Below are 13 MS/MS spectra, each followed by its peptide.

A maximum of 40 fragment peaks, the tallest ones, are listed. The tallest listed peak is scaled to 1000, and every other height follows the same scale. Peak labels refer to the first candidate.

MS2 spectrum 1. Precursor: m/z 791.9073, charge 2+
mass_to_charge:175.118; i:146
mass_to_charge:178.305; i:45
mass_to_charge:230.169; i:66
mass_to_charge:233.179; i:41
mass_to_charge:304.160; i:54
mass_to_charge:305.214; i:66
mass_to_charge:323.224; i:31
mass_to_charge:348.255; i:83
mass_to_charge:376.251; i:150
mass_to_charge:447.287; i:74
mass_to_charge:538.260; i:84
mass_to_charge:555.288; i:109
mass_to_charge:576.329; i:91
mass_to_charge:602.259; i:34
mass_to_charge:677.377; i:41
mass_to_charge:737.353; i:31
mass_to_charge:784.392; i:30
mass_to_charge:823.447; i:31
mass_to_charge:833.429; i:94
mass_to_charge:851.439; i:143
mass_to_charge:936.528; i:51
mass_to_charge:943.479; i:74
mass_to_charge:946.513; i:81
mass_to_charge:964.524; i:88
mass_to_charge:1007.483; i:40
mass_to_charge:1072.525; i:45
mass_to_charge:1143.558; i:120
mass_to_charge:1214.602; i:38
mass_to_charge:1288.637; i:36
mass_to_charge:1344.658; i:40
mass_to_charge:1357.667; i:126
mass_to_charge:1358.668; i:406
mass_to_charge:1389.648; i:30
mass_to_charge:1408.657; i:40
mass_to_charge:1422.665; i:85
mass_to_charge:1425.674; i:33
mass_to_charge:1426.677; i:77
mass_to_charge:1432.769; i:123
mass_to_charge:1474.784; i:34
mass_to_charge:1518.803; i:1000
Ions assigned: 175.118 is y1, 304.160 is y2, 305.214 is whole tag, 348.255 is a1, 376.251 is b1, 447.287 is b2, 555.288 is y5-CH4SO, 576.329 is b3, 602.259 is y5-NH3, 677.377 is b4, 823.447 is a6, 833.429 is b6-H2O, 851.439 is b6, 936.528 is a7, 943.479 is y9-CH4SO, 946.513 is b7-H2O, 964.524 is b7, 1007.483 is y9, 1072.525 is y10-CH4SO, 1143.558 is y11-CH4SO
Rank 1: (tmtpro)-AAETSSIPAM(ox)ER (confident)
Cleavages seen: 8 of 11
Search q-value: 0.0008
Observed mass: 1581.800 Da
Order taken from the database: P8-M10

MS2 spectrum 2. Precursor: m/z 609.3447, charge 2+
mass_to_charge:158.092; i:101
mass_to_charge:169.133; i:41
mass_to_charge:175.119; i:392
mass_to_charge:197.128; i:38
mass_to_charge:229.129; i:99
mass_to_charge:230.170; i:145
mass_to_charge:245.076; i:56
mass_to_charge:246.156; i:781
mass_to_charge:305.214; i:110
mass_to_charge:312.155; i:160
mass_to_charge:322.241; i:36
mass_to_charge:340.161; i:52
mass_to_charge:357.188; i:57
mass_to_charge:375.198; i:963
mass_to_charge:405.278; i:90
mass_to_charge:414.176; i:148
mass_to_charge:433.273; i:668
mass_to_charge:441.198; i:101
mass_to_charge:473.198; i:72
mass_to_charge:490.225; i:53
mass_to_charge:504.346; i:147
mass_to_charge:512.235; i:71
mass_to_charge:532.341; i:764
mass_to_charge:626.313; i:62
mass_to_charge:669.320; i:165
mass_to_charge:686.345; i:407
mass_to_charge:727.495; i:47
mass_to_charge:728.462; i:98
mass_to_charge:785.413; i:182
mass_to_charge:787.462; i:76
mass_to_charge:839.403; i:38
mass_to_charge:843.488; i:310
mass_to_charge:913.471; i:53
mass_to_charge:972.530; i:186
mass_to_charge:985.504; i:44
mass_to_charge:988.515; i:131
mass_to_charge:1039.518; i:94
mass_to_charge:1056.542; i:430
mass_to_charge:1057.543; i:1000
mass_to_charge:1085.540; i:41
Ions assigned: 158.092 is y1-NH3, 169.133 is int(VP-CO), 175.119 is y1, 197.128 is int(VP), 229.129 is y2-NH3, 245.076 is int(DE), 246.156 is y2, 305.214 is whole tag, 312.155 is int(PVD), 357.188 is y3-H2O, 375.198 is y3, 405.278 is a1, 433.273 is b1, 441.198 is int(PVDE), 473.198 is y4-NH3, 490.225 is y4, 504.346 is a2, 512.235 is int(PVDEA), 532.341 is b2, 669.320 is y6-NH3, 686.345 is y6, 728.462 is b4, 785.413 is y7, 843.488 is b5, 972.530 is b6
Rank 1: (tmtpro)-QVPVDEAR (confident)
Cleavages seen: 6 of 7
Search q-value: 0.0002
Observed mass: 1216.675 Da
Order taken from the database: P3-V4

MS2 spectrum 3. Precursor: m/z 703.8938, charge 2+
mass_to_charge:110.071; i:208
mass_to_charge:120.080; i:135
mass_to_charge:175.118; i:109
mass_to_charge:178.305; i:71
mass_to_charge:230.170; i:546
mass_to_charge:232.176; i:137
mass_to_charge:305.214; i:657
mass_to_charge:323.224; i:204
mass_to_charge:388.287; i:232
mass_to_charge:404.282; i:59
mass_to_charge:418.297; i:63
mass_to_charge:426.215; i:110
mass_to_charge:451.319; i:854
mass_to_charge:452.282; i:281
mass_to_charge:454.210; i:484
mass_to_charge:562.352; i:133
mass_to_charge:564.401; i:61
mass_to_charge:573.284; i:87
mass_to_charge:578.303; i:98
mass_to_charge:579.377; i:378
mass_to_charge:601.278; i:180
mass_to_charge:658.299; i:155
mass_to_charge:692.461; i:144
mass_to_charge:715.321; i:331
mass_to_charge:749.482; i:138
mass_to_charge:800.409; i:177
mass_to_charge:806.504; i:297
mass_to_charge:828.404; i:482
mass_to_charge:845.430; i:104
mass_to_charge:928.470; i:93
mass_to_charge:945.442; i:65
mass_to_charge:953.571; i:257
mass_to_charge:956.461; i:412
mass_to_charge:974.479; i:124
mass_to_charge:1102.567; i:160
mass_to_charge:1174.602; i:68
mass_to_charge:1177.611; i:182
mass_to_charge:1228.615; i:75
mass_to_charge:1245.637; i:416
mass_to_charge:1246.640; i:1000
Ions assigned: 120.080 is Imm-F, 305.214 is whole tag, 426.215 is a1, 451.319 is y1, 454.210 is b1, 562.352 is y2-NH3, 573.284 is a2, 579.377 is y2, 601.278 is b2, 658.299 is b3, 692.461 is y3, 715.321 is b4, 749.482 is y4, 800.409 is a5, 806.504 is y5, 828.404 is b5, 928.470 is a6, 953.571 is y6, 956.461 is b6
Rank 1: [+304.2071]-C[+45.9877]FGGLQK[+304.2071] (probable)
Observed mass: 1405.773 Da

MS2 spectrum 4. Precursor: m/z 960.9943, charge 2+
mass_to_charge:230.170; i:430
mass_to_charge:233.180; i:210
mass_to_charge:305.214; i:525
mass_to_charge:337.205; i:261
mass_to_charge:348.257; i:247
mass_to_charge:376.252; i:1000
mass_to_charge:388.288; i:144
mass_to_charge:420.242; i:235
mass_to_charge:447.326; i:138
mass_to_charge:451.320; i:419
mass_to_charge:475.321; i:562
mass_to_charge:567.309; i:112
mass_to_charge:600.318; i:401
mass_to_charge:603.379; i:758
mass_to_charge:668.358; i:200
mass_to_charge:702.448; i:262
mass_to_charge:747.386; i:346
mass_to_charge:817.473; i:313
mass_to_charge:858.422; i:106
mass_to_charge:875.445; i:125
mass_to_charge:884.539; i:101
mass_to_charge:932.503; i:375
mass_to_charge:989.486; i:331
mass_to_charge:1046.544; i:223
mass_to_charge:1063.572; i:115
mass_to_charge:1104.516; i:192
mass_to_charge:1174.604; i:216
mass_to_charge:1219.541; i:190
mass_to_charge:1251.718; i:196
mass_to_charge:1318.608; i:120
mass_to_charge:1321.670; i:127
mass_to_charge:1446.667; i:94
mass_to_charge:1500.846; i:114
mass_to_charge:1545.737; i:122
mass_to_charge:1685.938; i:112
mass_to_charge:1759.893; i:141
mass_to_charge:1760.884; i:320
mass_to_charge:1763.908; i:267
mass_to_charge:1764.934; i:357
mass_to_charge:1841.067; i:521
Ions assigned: 305.214 is whole tag, 348.257 is a1, 376.252 is b1, 447.326 is a2, 451.320 is y1, 475.321 is b2, 600.318 is y2, 603.379 is b3, 702.448 is b4, 747.386 is y3, 817.473 is b5, 858.422 is y4-NH3, 875.445 is y4, 932.503 is b6, 989.486 is y5, 1046.544 is b7, 1104.516 is y6, 1174.604 is b8, 1219.541 is y7, 1318.608 is y8, 1321.670 is b9, 1446.667 is y9, 1545.737 is y10
Rank 1: [+304.2071]-AVQVDDNQFC[+45.9877]K[+304.2071] (probable)
Observed mass: 1919.974 Da

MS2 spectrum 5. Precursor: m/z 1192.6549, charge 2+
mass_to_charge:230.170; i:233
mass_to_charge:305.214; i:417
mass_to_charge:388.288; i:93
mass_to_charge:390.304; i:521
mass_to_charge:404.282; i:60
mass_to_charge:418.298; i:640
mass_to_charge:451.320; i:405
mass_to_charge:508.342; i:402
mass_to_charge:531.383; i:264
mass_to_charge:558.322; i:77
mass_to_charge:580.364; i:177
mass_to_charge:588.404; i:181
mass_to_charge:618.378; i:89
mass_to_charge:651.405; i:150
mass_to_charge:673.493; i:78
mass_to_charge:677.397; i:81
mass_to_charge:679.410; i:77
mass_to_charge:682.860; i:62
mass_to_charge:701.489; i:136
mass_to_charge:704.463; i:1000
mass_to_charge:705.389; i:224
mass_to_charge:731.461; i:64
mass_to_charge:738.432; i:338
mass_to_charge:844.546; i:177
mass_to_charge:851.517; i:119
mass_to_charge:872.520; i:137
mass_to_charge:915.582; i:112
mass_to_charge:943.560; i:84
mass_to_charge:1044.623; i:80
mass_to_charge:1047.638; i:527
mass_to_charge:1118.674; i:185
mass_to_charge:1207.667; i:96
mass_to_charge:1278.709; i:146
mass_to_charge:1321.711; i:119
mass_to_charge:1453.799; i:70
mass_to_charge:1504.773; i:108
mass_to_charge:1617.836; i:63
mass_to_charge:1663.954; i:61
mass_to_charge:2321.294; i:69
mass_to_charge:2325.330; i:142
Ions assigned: 305.214 is whole tag, 390.304 is a1, 418.298 is b1, 451.320 is y1, 508.342 is y2, 531.383 is b2, 588.404 is b3, 673.493 is a4, 701.489 is b4, 704.463 is y4
Rank 1: [+304.2071]-ILGLGDLGC[+45.9877]NGM[+15.9949]GIPVGK[+304.2071] (probable)
Observed mass: 2383.295 Da

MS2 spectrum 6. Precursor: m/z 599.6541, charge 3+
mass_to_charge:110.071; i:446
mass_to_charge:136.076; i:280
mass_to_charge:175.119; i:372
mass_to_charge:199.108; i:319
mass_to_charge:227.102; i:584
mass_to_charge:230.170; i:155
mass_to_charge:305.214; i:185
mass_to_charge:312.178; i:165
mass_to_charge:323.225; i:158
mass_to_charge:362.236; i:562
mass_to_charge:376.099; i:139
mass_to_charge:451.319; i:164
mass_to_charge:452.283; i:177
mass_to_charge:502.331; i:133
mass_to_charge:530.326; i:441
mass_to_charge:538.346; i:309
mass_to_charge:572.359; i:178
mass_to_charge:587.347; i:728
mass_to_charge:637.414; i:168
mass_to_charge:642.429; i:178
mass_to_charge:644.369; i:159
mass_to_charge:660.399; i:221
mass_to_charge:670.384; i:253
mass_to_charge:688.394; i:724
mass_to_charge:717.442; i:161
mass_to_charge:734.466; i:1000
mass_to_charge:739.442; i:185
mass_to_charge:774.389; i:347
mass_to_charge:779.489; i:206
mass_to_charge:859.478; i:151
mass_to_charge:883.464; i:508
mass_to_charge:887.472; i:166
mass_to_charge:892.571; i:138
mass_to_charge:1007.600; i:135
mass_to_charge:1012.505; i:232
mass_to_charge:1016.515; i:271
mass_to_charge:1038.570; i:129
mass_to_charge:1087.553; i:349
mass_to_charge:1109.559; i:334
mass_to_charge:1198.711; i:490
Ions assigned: 110.071 is Imm-H, 175.119 is y1, 199.108 is int(TP), 227.102 is int(PE), 305.214 is whole tag, 312.178 is y2, 362.236 is b1, 376.099 is int(PEC[+45.9877]), 502.331 is a3, 530.326 is b3, 538.346 is y4, 587.347 is b4, 637.414 is y5, 660.399 is a5, 670.384 is b5-H2O, 688.394 is b5, 717.442 is y6-NH3, 734.466 is y6, 883.464 is y7, 1012.505 is y8, 1109.559 is y9
Rank 1: [+304.2071]-GPAGTPEC[+45.9877]PVLIHR (probable)
Observed mass: 1795.940 Da

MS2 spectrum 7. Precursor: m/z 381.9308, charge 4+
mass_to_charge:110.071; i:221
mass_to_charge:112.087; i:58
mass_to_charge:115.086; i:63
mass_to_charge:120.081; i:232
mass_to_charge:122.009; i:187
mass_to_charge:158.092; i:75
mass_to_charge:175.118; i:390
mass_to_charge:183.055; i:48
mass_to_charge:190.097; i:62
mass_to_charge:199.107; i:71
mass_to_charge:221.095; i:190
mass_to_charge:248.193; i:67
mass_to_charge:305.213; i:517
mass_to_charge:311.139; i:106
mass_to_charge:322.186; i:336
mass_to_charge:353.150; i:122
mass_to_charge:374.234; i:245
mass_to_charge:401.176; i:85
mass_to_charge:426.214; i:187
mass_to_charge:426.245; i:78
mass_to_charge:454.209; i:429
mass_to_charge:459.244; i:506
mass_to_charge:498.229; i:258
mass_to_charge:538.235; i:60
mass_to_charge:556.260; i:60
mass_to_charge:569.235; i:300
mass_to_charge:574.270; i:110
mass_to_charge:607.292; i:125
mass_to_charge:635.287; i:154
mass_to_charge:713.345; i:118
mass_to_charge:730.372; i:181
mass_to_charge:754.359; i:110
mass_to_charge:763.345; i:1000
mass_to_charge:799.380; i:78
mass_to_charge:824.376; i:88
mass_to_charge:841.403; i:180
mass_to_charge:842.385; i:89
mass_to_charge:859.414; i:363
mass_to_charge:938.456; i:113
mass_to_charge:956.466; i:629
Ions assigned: 110.071 is Imm-H, 112.087 is Imm-R-NH3, 120.081 is Imm-F, 158.092 is y1-NH3, 175.118 is y1, 305.213 is whole tag, 322.186 is y2, 401.176 is int(ERD), 426.214 is a1, 454.209 is b1, 459.244 is y3, 498.229 is int(DPER), 538.235 is int(ERDH), 556.260 is y4-H2O, 569.235 is b2, 574.270 is y4, 635.287 is int(PERDH), 713.345 is y5-NH3, 730.372 is y5, 841.403 is y6-H2O, 842.385 is y6-NH3, 859.414 is y6, 938.456 is y7-H2O, 956.466 is y7
Rank 1: [+304.2071]-C[+45.9877]DPERDHFR (probable)
Observed mass: 1523.694 Da

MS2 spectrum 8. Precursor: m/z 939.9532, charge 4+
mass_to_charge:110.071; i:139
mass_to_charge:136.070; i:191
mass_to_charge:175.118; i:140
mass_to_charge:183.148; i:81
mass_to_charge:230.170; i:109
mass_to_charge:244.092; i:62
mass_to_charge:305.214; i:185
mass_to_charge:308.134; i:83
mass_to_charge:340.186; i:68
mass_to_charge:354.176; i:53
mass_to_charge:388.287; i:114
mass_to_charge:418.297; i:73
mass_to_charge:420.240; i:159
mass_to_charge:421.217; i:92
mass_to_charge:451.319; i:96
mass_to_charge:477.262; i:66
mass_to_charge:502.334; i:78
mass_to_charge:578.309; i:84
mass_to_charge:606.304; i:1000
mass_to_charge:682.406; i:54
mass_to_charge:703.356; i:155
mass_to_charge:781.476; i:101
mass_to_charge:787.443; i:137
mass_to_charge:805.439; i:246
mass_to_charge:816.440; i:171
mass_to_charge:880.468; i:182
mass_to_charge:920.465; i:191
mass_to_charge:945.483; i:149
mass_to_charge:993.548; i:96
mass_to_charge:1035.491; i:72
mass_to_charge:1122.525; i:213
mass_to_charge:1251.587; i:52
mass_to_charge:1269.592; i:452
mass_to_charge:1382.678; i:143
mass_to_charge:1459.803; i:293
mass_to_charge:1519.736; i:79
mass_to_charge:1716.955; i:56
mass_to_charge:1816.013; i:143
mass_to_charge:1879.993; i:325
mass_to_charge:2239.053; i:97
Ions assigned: 110.071 is Imm-H, 175.118 is y1, 244.092 is int(EN), 305.214 is whole tag, 340.186 is int(EPI), 420.240 is b1, 477.262 is b2, 502.334 is y4, 578.309 is a3, 606.304 is b3, 703.356 is b4, 805.439 is y7, 816.440 is b5, 920.465 is y8, 945.483 is b6, 1035.491 is y9, 1122.525 is y10, 1251.587 is y11-H2O, 1269.592 is y11, 1382.678 is y12, 1519.736 is y13
Rank 1: (tmtpro)-DGEPIENEEEDDEK(tmtpro)HIFSDDSSELTIR (confident)
Cleavages seen: 15 of 26
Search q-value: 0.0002
Observed mass: 3755.784 Da
Order taken from the database: N7-K14, S21-E23, L24-I26

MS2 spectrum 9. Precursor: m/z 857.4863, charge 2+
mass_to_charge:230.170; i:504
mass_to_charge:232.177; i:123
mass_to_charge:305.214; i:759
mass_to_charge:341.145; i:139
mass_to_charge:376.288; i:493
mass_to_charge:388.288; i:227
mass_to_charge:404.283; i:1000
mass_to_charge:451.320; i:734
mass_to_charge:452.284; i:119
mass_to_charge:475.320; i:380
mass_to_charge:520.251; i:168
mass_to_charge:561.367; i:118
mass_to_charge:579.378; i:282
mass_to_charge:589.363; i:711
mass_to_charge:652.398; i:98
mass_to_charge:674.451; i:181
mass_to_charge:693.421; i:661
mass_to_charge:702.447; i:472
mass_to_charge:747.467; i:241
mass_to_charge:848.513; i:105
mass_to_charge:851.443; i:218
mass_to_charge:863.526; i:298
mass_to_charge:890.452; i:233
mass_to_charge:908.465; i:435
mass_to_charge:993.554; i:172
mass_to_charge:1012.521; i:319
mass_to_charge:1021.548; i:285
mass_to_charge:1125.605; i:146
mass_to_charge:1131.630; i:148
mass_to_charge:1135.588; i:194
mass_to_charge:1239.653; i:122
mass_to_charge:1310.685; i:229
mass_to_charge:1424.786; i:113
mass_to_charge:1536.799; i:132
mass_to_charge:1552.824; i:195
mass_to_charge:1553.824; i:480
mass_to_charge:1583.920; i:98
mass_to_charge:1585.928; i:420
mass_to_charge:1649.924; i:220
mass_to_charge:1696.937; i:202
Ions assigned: 305.214 is whole tag, 376.288 is a1, 404.283 is b1, 451.320 is y1, 475.320 is b2, 561.367 is a3, 579.378 is y2, 589.363 is b3, 674.451 is a4, 693.421 is y3, 702.447 is b4, 851.443 is b5, 863.526 is y5, 890.452 is b6-H2O, 908.465 is b6, 993.554 is a7, 1012.521 is y6, 1021.548 is b7, 1125.605 is y7, 1135.588 is b8, 1239.653 is y8, 1310.685 is y9
Rank 1: [+304.2071]-VANLC[+45.9877]GINQK[+304.2071] (probable)
Observed mass: 1712.958 Da

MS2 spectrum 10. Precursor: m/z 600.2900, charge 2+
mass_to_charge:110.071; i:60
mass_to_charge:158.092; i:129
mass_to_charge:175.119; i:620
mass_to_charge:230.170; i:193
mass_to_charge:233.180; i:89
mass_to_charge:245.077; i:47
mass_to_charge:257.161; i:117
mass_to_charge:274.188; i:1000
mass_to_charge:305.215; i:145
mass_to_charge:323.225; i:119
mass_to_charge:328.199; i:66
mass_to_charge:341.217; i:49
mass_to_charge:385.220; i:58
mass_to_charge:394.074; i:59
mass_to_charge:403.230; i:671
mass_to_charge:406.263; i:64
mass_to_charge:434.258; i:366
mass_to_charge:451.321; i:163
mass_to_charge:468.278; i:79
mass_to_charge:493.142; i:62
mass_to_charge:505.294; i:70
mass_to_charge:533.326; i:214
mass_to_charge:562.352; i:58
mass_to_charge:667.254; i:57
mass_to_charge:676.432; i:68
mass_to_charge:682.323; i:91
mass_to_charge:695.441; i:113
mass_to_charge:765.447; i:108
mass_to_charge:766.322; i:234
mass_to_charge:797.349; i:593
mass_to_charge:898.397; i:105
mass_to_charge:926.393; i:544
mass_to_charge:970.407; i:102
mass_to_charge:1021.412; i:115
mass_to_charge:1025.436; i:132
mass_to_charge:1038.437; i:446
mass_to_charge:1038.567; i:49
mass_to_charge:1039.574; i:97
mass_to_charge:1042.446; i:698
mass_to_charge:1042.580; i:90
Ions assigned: 158.092 is y1-NH3, 175.119 is y1, 245.077 is int(DE), 257.161 is y2-NH3, 274.188 is y2, 305.215 is whole tag, 385.220 is y3-H2O, 394.074 is int(C[+45.9877]DE), 403.230 is y3, 406.263 is a1, 434.258 is b1, 493.142 is int(VC[+45.9877]DE), 533.326 is b2, 667.254 is y5, 682.323 is b3, 766.322 is y6, 797.349 is b4, 898.397 is a5, 926.393 is b5
Rank 1: [+304.2071]-EVC[+45.9877]DEVR (probable)
Observed mass: 1198.565 Da

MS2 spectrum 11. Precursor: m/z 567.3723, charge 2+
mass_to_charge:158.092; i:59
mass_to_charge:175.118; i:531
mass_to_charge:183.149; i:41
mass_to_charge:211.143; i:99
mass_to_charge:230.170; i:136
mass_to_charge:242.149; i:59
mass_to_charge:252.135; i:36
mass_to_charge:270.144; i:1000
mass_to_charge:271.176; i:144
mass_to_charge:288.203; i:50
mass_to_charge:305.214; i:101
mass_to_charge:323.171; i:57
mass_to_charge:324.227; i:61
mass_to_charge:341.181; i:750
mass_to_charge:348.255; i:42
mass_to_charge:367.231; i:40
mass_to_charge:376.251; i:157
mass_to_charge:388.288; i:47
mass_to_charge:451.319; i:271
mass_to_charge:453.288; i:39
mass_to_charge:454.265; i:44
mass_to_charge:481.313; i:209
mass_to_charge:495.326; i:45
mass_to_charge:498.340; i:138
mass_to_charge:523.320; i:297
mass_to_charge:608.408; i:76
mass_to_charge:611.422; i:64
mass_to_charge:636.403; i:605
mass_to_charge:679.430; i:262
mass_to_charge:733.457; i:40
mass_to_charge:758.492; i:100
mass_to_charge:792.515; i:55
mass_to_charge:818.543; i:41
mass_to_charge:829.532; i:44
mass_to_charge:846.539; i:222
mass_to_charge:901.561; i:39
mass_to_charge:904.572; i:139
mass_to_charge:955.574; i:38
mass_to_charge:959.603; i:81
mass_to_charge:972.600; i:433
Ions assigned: 158.092 is y1-NH3, 175.118 is y1, 183.149 is int(LP-CO), 211.143 is int(LP), 271.176 is y2-NH3, 288.203 is y2, 305.214 is whole tag, 324.227 is int(LPL), 348.255 is a1, 376.251 is b1, 481.313 is y4-NH3, 495.326 is a2, 498.340 is y4, 523.320 is b2, 608.408 is a3, 611.422 is y5, 636.403 is b3, 733.457 is b4, 758.492 is y6, 818.543 is a5, 846.539 is b5
Rank 1: (tmtpro)-AFLPLLR (confident)
Cleavages seen: 6 of 6
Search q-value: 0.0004
Observed mass: 1132.730 Da
Order taken from the database: none

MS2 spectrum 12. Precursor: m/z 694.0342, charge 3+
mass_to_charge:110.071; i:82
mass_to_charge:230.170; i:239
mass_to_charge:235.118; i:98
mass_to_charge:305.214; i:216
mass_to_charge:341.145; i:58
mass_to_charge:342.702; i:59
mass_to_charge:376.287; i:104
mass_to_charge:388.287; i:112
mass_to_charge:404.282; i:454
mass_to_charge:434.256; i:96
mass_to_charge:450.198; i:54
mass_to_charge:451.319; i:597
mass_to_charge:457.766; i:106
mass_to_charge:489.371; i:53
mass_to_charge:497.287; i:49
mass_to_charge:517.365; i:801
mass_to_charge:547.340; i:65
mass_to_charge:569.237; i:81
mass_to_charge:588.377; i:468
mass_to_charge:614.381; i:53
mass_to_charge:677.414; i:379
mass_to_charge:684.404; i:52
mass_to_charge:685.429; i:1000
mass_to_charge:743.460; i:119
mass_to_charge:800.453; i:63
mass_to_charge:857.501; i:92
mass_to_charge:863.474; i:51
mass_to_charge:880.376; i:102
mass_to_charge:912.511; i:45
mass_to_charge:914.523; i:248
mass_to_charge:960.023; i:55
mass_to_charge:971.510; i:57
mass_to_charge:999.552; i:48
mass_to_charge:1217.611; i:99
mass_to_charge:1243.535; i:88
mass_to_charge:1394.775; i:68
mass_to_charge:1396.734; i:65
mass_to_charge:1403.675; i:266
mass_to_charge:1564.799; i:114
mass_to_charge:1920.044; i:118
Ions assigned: 305.214 is whole tag, 451.319 is y1, 569.237 is b2, 677.414 is y3, 863.474 is y5, 1217.611 is b5, 1403.675 is b7
Rank 1: [+304.2071]-C[+45.9877]DK[+304.2071]TDADPEK[+304.2071] (probable)
Observed mass: 2079.081 Da

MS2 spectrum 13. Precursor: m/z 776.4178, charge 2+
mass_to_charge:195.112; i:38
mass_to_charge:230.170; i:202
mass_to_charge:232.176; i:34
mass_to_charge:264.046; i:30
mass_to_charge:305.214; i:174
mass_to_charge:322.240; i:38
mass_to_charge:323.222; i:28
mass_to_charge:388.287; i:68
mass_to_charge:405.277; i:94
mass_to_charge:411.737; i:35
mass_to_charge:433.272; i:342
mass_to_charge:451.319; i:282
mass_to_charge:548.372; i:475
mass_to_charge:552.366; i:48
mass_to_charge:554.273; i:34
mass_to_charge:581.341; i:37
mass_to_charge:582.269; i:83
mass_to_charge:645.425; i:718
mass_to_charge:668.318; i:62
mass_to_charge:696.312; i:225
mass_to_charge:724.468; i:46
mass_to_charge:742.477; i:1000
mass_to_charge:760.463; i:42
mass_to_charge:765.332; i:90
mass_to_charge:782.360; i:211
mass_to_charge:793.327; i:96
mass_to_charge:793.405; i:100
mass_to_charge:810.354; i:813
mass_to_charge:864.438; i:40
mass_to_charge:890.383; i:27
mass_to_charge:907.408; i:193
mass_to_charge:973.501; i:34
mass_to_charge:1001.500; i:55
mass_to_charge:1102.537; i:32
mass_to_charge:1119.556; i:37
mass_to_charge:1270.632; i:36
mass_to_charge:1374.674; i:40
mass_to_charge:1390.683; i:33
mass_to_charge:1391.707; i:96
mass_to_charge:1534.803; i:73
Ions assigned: 195.112 is int(PP), 264.046 is int(C[+45.9877]N), 305.214 is whole tag, 405.277 is a1, 433.272 is b1, 451.319 is y1, 548.372 is y2, 554.273 is a2, 582.269 is b2, 645.425 is y3, 668.318 is a3, 696.312 is b3, 724.468 is y4-H2O, 742.477 is y4, 782.360 is a4, 793.327 is b4-NH3, 810.354 is b4, 890.383 is b5-NH3, 907.408 is b5, 1102.537 is y7-NH3, 1119.556 is y7
Rank 1: [+304.2071]-QC[+45.9877]NNPPPK[+304.2071] (probable)
Observed mass: 1550.821 Da

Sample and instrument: The sample comes from Mus musculus. Protease for the digest: trypsin. The mass spectrometer used for acquisition was Orbitrap Fusion Lumos.